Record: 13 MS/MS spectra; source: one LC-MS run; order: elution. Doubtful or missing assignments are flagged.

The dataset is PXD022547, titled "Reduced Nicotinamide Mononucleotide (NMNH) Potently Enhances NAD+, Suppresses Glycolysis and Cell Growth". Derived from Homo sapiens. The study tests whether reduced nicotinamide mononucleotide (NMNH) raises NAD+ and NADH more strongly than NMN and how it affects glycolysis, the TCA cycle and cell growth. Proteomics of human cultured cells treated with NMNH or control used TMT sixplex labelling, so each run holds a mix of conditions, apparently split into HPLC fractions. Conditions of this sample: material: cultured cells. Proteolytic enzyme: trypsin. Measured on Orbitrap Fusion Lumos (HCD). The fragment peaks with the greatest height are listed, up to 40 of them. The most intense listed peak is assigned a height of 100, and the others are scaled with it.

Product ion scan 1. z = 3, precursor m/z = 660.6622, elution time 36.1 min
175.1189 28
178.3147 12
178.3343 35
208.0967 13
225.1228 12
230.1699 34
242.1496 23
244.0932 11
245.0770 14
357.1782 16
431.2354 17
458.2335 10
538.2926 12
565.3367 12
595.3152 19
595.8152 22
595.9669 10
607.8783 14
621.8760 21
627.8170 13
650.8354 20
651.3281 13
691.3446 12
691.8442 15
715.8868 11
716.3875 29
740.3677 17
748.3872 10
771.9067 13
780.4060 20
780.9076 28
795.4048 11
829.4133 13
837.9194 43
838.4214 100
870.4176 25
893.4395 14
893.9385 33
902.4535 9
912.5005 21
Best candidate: LQDEIQNM(+15.99)K(+229.16)EEMAR
Match confidence: 0.35
Lower-ranked matches: LQDEIQNMK(+229.16)EEM(+15.99)AR 0.25
Peak annotations for the leading candidate:
- y1, 175.12
- b2-NH3, 225.12
- cleaved tag, 230.17
- b2, 242.15
- b3, 357.18
- y9^2, 691.34
- y9^2 M+1, 691.84

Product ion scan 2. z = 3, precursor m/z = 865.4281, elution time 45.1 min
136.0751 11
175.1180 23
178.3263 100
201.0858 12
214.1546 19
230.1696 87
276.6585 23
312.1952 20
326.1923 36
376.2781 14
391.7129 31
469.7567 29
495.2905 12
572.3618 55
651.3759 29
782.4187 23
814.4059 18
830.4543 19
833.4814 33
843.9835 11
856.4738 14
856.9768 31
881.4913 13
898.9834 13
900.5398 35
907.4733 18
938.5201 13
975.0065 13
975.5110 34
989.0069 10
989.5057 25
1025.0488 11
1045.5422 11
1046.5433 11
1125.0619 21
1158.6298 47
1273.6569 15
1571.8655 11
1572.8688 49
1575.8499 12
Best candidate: (+229.16)-HQGVMVGMGQK(+229.16)DSYVGDEAQ
Match confidence: 0.90
Chemical formula: C104[13C]8H178N28[15N]2O36S2; Peptide ends: one end was not made by the enzyme; Order taken from the database: H1-Q2, M8-S13, V15-Q20
Peak annotations:
- Y immonium, 136.08
- y2-NH3, 201.09
- cleaved tag, 230.17
- b3^2, 276.66
- b4^2, 326.19
- b5^2, 391.71
- b7^2, 469.76
- b2, 495.29
- b4, 651.38
- b5, 782.42
- b6, 881.49
- b13^2, 907.47
- b7, 938.52
- b14^2, 989.01

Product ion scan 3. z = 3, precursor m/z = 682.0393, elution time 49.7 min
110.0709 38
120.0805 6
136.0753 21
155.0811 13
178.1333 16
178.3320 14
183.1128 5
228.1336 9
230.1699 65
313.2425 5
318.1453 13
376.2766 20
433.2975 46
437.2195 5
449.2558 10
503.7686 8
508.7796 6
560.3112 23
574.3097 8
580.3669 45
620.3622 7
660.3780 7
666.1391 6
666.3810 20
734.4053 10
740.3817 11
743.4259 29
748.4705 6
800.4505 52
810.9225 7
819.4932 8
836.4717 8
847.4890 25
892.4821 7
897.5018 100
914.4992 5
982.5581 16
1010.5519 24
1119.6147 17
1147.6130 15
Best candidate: INFDK(+229.16)YHPGYFGK(+229.16)
Match confidence: 0.99
Chemical formula: C93[13C]8H144N20[15N]2O23; Protein: Large ribosomal subunit protein uL15 (RPL27A, P46776); Order taken from the database: I1-N2, F3-K5
Peak annotations:
- H immonium, 110.07
- F immonium, 120.08
- Y immonium, 136.08
- int. PG, 155.08
- b2, 228.13
- cleaved tag, 230.17
- int. PGY, 318.15
- y1, 376.28
- y2, 433.30
- y6^2, 449.26
- b7^2, 574.31
- y3, 580.37
- int. FDK(+229.16), 620.36
- int. NFDK(+229.16), 734.41
- y4, 743.43
- y5, 800.45
- a5, 819.49
- b5, 847.49
- y6, 897.50
- a6, 982.56
- b6, 1010.55
- a7, 1119.61
- b7, 1147.61

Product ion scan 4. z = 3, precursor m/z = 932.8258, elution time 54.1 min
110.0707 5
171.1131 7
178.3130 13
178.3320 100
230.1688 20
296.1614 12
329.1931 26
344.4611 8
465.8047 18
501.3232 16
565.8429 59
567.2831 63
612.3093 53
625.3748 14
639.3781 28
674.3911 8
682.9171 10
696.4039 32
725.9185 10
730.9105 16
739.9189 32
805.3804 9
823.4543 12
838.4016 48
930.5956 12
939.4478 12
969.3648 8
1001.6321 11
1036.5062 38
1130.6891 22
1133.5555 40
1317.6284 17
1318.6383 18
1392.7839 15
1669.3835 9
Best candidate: (+229.16)-K(+229.16)TLEAEFNSPSPPTPEPGEGPR picked at isotope +1
Match confidence: 0.99
Chemical formula: C118[13C]8H197N29[15N]2O40; Protein: Shootin-1 (SHTN1, A0MZ66); Order taken from the database: K1-E4, P10-S11, P15-E16, P17-E19, G20-R22
Peak annotations:
- cleaved tag, 230.17
- int. PPT, 296.16
- y3, 329.19
- b4^2, 465.80
- b5^2, 501.32
- b6^2, 565.84
- y11^2, 567.28
- y6, 612.31
- b7^2, 639.38
- b8^2, 696.40
- b9-H2O^2, 730.91
- b9^2, 739.92
- b11-NH3^2, 823.45
- y8, 838.40
- b4, 930.60
- y9, 939.45
- b5, 1001.63
- y10, 1036.51
- b6, 1130.69
- y11, 1133.56
- y13, 1317.63
- y13 M+1, 1318.64

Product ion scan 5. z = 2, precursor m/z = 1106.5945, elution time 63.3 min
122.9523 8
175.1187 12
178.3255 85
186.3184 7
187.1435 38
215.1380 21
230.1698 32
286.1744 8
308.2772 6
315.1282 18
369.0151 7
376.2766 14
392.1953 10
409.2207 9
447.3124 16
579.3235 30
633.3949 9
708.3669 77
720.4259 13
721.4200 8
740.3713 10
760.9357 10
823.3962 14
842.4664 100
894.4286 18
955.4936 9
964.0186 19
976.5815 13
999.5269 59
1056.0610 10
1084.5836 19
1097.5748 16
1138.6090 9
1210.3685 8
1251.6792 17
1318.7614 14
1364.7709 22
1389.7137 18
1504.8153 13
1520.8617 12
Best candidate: TIAQDYGVLK(+229.16)ADEGISFR
Match confidence: 0.99
Chemical formula: C96[13C]4H159N24[15N]O31; Protein: Peroxiredoxin-1 (PRDX1, Q06830); Order taken from the database: Q4-D5, G7-V8, G14-I15, S16-F17
Peak annotations:
- y1, 175.12
- a2, 187.14
- b2, 215.14
- cleaved tag, 230.17
- b3, 286.17
- int. AQD, 315.13
- y3-NH3, 392.20
- y3, 409.22
- y5, 579.32
- y6, 708.37
- y12^2, 760.94
- y7, 823.40
- y13^2, 842.47
- y8, 894.43
- y15-NH3^2, 955.49
- y15^2, 964.02
- y16^2, 999.53
- y17^2, 1056.06
- parent-H2O^2, 1097.57
- y9, 1251.68
- b10, 1318.76
- y10, 1364.77
- b12, 1504.82
- y12, 1520.86

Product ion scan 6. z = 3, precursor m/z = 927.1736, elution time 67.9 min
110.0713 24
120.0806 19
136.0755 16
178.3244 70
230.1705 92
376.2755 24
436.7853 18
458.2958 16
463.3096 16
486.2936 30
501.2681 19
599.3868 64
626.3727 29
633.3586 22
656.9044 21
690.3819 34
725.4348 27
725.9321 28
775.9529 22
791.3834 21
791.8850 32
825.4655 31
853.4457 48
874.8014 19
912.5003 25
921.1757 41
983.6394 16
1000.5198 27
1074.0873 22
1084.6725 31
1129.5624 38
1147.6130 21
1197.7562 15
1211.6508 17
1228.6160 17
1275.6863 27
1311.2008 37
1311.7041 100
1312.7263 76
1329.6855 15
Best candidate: (+229.16)-GAGAFGYFEVTHDITK(+229.16)YSK(+229.16) picked at isotope +1
Match confidence: 0.99
Chemical formula: C121[13C]12H199N26[15N]3O35; Protein: Catalase (CAT, P04040); Order taken from the database: G1-A4
Peak annotations:
- H immonium, 110.07
- F immonium, 120.08
- Y immonium, 136.08
- cleaved tag, 230.17
- y1, 376.28
- a4, 458.30
- y2, 463.31
- b4, 486.29
- y6^2, 599.39
- y3, 626.37
- b5, 633.36
- y7^2, 656.90
- b6, 690.38
- y8^2, 725.43
- y8^2 M+1, 725.93
- y9^2, 775.95
- b13^2, 791.38
- b13^2 M+1, 791.89
- b7, 853.45
- parent-NH3^3, 921.18
- y4, 983.64
- b8, 1000.52
- y5, 1084.67
- b9, 1129.56
- y6, 1197.76
- b10, 1228.62
- b11, 1329.69

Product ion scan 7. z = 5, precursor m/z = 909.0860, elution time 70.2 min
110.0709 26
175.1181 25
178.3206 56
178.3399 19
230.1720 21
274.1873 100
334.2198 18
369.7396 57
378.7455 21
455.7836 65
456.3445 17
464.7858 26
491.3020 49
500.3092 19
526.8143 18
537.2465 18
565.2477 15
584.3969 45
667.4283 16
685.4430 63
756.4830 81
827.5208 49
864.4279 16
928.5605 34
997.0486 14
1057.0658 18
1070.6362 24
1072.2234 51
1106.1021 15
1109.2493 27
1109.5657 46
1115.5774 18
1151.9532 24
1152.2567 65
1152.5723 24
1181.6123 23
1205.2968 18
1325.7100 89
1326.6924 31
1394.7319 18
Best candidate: (+229.16)-LLQTAATAAQQGGQANHPTAAVVTEK(+229.16)QQMLEQHLQDVR picked at isotope +1
Match confidence: 0.75
Lower-ranked matches: (+229.16)-LLQTAATAAQQGGQAN(+0.98)HPTAAVVTEK(+229.16)QQMLEQHLQDVR 0.05
Peak annotations for the leading candidate:
- H immonium, 110.07
- y1, 175.12
- cleaved tag, 230.17
- y2, 274.19
- b2, 456.34
- b3, 584.40
- b4-H2O, 667.43
- b4, 685.44
- b5, 756.48
- b6, 827.52
- b7, 928.56
- b9, 1070.64
- y27^3, 1072.22
- y16^2, 1106.10
- y21^2, 1325.71

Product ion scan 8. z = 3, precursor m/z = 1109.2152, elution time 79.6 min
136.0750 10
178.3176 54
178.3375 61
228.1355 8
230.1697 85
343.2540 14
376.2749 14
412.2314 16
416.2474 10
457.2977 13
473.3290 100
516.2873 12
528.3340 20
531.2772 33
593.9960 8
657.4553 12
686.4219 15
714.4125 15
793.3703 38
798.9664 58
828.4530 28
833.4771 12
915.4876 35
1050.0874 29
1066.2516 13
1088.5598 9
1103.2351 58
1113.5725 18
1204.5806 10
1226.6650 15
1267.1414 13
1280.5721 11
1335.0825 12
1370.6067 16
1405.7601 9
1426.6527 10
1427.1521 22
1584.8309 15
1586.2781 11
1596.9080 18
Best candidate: (+229.16)-WDFDTQEEYSEYMNNK(+229.16)EALPK(+229.16) picked at isotope +1
Match confidence: 0.85
Chemical formula: C141[13C]12H225N30[15N]3O47S; Protein: Protein Red (IK, Q13123); Order taken from the database: F3-D4, T5-E8, Y9-E11, Y12-M13, N14-E17, A18-L19
Peak annotations:
- Y immonium, 136.08
- cleaved tag, 230.17
- y1, 376.27
- b1, 416.25
- y2, 473.33
- b2, 531.28
- y4, 657.46
- y8^2, 686.42
- b4, 793.37
- y10^2, 833.48
- b8, 1280.57
- b19^2, 1426.65
- b19^2 M+1, 1427.15

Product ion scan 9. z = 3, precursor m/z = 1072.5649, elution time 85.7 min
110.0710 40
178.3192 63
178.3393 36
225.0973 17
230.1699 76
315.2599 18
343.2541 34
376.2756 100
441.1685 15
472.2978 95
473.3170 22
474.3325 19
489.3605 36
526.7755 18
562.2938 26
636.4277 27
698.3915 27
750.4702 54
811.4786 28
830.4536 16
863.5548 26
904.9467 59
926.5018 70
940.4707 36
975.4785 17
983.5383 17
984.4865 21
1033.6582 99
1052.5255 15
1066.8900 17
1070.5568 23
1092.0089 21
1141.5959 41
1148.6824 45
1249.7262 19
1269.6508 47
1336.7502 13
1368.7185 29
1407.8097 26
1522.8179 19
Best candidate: (+229.16)-IEPELDGSAQVTSHDASTN(+0.98)GLINFIK(+229.16)
Match confidence: 0.99
Chemical formula: C135[13C]8H229N33[15N]2O48; Protein: Glucose-6-phosphate isomerase (GPI, P06744); Order taken from the database: P3-E4, G7-S8, T12-S13, G20-L21
Peak annotations:
- H immonium, 110.07
- int. SH, 225.10
- cleaved tag, 230.17
- a1, 315.26
- b1, 343.25
- y1, 376.28
- b2, 472.30
- y2, 489.36
- y3, 636.43
- b4, 698.39
- y4, 750.47
- b5, 811.48
- y13^2, 830.45
- y5, 863.55
- b15^2, 904.95
- b6, 926.50
- b16^2, 940.47
- b17-NH3^2, 975.48
- y7, 1033.66
- parent-NH3^3, 1066.89
- b8, 1070.56
- b19^2, 1092.01
- b9, 1141.60
- y8, 1148.68
- y9, 1249.73
- b10, 1269.65
- y10, 1336.75
- b11, 1368.72
- y11, 1407.81
- y12, 1522.82

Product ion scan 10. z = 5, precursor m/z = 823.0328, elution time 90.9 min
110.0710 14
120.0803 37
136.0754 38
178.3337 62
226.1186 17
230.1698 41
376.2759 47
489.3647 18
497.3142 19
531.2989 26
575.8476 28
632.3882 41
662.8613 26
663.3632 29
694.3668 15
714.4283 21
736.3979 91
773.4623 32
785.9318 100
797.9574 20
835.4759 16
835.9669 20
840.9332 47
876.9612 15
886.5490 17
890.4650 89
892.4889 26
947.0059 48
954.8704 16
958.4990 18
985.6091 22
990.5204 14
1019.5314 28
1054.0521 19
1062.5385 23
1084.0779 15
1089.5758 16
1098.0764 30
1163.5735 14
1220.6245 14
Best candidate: (+229.16)-SVDYPC(+57.02)LLRPSYVLSGSAMNVVFSEDEMK(+229.16)K(+229.16) picked at isotope +2
Match confidence: 0.98
Chemical formula: C174[13C]12H297N40[15N]3O54S3; Protein: Carbamoyl-phosphate synthase [ammonia], mitochondrial (CPS1, P31327); Order taken from the database: S1-D3, P5-Y12, G16-S17, S24-D26, E27-K29
Peak annotations:
- F immonium, 120.08
- Y immonium, 136.08
- cleaved tag, 230.17
- y1, 376.28
- y4^2, 497.31
- b3, 531.30
- y7^2, 662.86
- y7^2 M+1, 663.36
- b4, 694.37
- y8^2, 736.40
- y9^2, 785.93
- y10^2, 835.48
- b12^2, 840.93
- b13^2, 890.47
- y11^2, 892.49
- b14^2, 947.01
- b15^2, 990.52
- b17-NH3^2, 1054.05
- b17^2, 1062.54
- b18-NH3^2, 1089.58
- b18^2, 1098.08
- b19^2, 1163.57
- b20^2, 1220.62

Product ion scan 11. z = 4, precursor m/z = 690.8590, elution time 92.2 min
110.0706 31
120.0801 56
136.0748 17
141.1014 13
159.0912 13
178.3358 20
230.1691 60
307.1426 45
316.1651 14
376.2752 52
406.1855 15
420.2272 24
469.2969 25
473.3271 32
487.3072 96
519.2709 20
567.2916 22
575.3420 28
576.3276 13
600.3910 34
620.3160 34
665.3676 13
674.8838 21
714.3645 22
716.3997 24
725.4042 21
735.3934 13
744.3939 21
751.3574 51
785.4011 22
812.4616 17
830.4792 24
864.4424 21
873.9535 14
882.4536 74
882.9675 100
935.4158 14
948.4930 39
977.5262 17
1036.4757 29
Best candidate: (+229.16)-TIMVDDSK(+229.16)TVTDMLMTIC(+57.02)AR picked at isotope +1
Match confidence: 0.90
Chemical formula: C110[13C]8H205N27[15N]2O37S4; Protein: Talin-1 (TLN1, Q9Y490); Order taken from the database: T1-M3, V4-K8, V10-D12, C18-R20
Peak annotations:
- cleaved tag, 230.17
- y3, 406.19
- y4, 519.27
- b3, 575.34
- y5, 620.32
- b8^2, 674.88
- b9-H2O^2, 716.40
- b9^2, 725.40
- y6, 751.36
- y7, 864.44
- b12^2, 882.97
- b13^2, 948.49

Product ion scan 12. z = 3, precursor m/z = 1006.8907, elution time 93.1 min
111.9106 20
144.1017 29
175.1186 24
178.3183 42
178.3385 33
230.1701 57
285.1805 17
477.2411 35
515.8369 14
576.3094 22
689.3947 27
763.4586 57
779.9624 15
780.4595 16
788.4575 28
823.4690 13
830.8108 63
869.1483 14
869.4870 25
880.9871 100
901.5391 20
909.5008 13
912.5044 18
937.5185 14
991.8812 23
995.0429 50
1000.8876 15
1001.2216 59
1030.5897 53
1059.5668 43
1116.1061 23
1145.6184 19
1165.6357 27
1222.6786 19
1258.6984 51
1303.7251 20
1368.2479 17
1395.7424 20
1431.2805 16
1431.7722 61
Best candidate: (+229.16)-VLEDSDLK(+72.02)K(+229.16)SDIDEIVLVGGSTR
Match confidence: 0.30
Peak annotations:
- y1, 175.12
- cleaved tag, 230.17
- y5, 477.24
- y6, 576.31
- y7, 689.39
- b9^2, 779.96
- b9^2 M+1, 780.46
- y8, 788.46
- b10^2, 823.47
- b11^2, 880.99
- y9, 901.54
- y15^2, 909.50
- b12^2, 937.52
- b13^2, 995.04
- parent-H2O^3, 1000.89
- parent-NH3^3, 1001.22
- y10, 1030.59
- b14^2, 1059.57
- b15^2, 1116.11
- y11, 1145.62
- b16^2, 1165.64
- y12, 1258.70

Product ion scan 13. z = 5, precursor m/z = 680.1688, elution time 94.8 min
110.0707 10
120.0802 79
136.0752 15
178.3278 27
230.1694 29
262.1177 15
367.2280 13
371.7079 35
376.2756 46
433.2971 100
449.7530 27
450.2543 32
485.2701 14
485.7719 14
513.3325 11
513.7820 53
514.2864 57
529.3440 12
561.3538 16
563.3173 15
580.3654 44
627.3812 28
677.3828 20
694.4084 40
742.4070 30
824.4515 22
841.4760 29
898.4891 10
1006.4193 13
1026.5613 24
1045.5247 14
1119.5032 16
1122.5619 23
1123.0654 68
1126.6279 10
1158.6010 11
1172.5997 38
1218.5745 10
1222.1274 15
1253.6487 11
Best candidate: (+229.16)-HFIDVGAGVIDEDYRGNVGVVLFNFGK(+229.16) picked at isotope +1
Match confidence: 0.80
Lower-ranked matches: (+229.16)-HFIDVGAGVIDEDYRGN(+0.98)VGVVLFNFGK(+229.16) 0.15
Protein: Deoxyuridine 5'-triphosphate nucleotidohydrolase, mitochondrial (DUT, P33316)
Peak annotations for the leading candidate:
- H immonium, 110.07
- F immonium, 120.08
- Y immonium, 136.08
- cleaved tag, 230.17
- int. FN, 262.12
- b1, 367.23
- b4^2, 371.71
- y1, 376.28
- y2, 433.30
- b6^2, 449.75
- b6^2 M+1, 450.25
- b7^2, 485.27
- b7^2 M+1, 485.77
- b8^2, 513.78
- b8^2 M+1, 514.29
- b9^2, 563.32
- y3, 580.37
- b3, 627.38
- y4, 694.41
- b4, 742.41
- y5-NH3, 824.45
- b5, 841.48
- b8, 1026.56
- b19^2, 1122.56
- b19^2 M+1, 1123.07